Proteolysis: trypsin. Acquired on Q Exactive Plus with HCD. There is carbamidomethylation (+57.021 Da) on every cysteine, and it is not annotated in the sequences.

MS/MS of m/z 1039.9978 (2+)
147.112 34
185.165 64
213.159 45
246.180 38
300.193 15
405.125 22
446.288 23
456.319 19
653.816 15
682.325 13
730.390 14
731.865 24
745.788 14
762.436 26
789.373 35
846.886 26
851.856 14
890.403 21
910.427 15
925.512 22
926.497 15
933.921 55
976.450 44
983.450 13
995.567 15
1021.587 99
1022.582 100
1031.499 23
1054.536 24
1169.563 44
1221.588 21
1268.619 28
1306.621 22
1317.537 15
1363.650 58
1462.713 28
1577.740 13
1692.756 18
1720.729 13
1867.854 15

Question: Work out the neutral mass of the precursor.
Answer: First m/z − 1.00728, then × 2: 2077.981 Da.

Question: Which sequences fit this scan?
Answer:
1) IVSSN[Deamidated]DVGHDEYSTQSLVK - high

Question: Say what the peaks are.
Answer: y1 147.112; a2 185.165; b2 213.159; y2 246.180; b3 300.193; internal SSN[Deamidated]D 405.125; y11^2+ 653.816; y12^2+ 682.325; y13^2+ 731.865; y7 762.436; y14^2+ 789.373; y15^2+ 846.886; b16-H2O^2+ 851.856; y16^2+ 890.403; b9 910.427; y17^2+ 933.921; y18^2+ 983.450; y9 1054.536; y10 1169.563; y11 1306.621; b12 1317.537; y12 1363.650; y13 1462.713; y14 1577.740; y15 1692.756; b16 1720.729

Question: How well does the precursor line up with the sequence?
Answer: The expected m/z is 1039.9975, making the error +0.3 ppm.

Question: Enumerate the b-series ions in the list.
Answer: b2, b3, b9, b12 and b16.

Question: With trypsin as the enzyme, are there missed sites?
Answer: It has none.

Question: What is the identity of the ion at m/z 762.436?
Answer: That's y7 at m/z 762.436, in other words the last 7 residues (STQSLVK), charge 1+.